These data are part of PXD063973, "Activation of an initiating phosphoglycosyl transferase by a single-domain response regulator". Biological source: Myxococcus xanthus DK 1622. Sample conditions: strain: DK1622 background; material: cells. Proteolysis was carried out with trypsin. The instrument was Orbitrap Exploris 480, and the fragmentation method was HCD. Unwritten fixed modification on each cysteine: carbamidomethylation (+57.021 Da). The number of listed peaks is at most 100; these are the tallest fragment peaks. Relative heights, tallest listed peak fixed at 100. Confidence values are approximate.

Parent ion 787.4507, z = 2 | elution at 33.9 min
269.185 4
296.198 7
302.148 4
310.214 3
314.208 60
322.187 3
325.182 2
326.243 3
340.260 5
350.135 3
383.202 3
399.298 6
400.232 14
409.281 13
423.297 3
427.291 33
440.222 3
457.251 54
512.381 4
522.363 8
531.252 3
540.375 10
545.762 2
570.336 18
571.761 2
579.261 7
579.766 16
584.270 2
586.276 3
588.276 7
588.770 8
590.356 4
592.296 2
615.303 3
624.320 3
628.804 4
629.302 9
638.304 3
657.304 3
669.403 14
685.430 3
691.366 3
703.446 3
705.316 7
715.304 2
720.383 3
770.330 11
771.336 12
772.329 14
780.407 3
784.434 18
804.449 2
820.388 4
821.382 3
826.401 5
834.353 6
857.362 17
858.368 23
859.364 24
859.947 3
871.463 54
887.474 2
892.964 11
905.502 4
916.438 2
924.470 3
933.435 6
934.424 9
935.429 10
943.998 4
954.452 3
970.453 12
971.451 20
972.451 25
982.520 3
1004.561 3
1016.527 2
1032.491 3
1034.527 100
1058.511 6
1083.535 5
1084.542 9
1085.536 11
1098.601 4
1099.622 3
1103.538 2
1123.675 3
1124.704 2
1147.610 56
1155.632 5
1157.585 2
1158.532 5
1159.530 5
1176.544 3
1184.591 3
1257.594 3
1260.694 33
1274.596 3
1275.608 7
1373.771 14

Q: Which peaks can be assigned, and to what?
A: y9 (1034.527); b3 (314.208); y10 (1147.610); y4 (457.251); y8 (871.463); y11 (1260.694); b4 (427.291); y7 (784.434); y5 (570.336); y6 (669.403); y3 (400.232); y12 (1373.771); b4-H2O (409.281); b5 (540.375); b5-H2O (522.363); b3-H2O (296.198); a4 (399.298); int. ILL (340.260); a5 (512.381); b8 (905.502); b6-H2O (685.430); b6 (703.446); b9 (1004.561); int. VIL (326.243); y4-NH3 (440.222); y3-NH3 (383.202)

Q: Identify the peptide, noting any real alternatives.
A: TVILLYSDVLGPQR, 99%
Apparently also in the isolation window: YADQDKVNPGSVILSGEMMFR, charge 3, m/z 786.38; its peaks: y2 (322.187); b3 (350.135); y4 (584.270); y6 (770.330); b7 (820.388); y7 (857.362); b8 (934.424); y8 (970.453); y9 (1083.535); b12 (1274.596)